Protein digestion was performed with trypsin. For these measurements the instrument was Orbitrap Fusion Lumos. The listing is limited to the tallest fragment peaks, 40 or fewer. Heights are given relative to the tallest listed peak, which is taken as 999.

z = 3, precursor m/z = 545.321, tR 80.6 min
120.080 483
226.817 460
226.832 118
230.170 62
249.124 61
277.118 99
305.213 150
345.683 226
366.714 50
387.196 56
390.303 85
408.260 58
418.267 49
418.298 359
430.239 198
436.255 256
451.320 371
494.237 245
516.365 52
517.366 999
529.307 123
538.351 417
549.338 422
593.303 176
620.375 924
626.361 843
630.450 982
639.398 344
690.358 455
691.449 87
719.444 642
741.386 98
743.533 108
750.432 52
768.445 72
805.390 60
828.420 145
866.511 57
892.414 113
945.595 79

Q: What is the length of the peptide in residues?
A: The peptide has 9 residues.

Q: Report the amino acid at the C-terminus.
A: The residue is lysine (K).

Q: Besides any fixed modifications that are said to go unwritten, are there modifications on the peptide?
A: Yes: a TMTpro tag on the N-terminus and a TMTpro tag on K9.

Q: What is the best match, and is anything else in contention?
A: [TMTpro]-MIAVFETSK[TMTpro]
Reliability: 99%

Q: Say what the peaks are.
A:
immonium F 120.080
whole tag 305.213
a1+ 408.260
b1+ 436.255
y1+ 451.320
y2+ 538.351
b2+ 549.338
b3+ 620.375
y3+ 639.398
a4+ 691.449
b4+ 719.444
y4-H2O+ 750.432
y4+ 768.445
b5+ 866.511

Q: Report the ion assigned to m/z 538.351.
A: m/z 538.351 = y2+; the last 2 residues (SK), charge 1+.

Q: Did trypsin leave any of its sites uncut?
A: No.